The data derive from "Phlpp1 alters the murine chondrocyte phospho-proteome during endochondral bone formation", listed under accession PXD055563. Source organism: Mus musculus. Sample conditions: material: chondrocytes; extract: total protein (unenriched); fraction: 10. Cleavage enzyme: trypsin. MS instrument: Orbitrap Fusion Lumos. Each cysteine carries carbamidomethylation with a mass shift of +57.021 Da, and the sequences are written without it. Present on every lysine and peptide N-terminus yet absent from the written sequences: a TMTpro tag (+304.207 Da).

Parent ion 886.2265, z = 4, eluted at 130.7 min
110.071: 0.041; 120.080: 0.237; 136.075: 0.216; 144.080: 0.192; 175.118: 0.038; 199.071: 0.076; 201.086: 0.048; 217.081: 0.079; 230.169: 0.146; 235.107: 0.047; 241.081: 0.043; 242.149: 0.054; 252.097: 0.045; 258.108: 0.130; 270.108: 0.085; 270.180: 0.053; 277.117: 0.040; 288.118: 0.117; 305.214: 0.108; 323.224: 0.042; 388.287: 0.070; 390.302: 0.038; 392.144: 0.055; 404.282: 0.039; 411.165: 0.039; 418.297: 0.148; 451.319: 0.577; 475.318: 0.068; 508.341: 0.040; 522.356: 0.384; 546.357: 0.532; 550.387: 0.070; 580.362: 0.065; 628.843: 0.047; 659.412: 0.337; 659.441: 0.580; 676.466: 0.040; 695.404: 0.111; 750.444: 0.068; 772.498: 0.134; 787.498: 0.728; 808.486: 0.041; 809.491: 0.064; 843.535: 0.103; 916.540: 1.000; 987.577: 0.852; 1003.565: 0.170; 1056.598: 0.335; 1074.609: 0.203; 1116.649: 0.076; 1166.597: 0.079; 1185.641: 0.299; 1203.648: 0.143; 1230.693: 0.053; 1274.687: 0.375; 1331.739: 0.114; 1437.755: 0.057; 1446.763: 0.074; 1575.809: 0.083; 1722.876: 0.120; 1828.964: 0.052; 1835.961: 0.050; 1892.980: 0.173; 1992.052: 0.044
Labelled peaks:
y1 +K: 451.319
y2 +A: 522.356
y3 +H: 659.412
y4 +I: 772.498
y5 +A: 843.535
y6 +C: 1003.565
y7 +L: 1116.649
y8 +N: 1230.693
y9 +T: 1331.739
y10 +D: 1446.763
y11 +E: 1575.809
y12 +F: 1722.876
y13 +L: 1835.961
y14 +G: 1892.980
y15 +V: 1992.052
b1 +I: 418.297
b2 +G: 475.318
b3 +A: 546.357
b4 +L: 659.441
b5 +Q: 787.498
b6 +E: 916.540
b7 +A: 987.577
b8 +S: 1074.609
b9 +E: 1203.648
b10 +A: 1274.687
b11 +Y: 1437.755
b8-H2O: 1056.598
b9-H2O: 1185.641
a1: 390.302
SE-H2O internal: 199.071
EA internal: 201.086
SE internal: 217.081
AY internal: 235.107
LQ internal: 242.149
QE internal: 258.108
EAS-H2O internal: 270.108
LVG internal: 270.180
FE internal: 277.117
EAS internal: 288.118
FED internal: 392.144
immonium H: 110.071
immonium F: 120.080
immonium Y: 136.075
whole tag: 305.214
Call: IGALQEASEAYLVGLFEDTNLCAIHAK, 99%
Modified residues: only the fixed ones
Molecular formula: C146[13C]14H255N35[15N]4O48S
Calculated monoisotopic mass: 3540.8784 Da
Intensity explained: 87%
Bond coverage: 26 of 26
Precursor neutral mass: 3540.877 Da
Peptide ends: one end was not made by the enzyme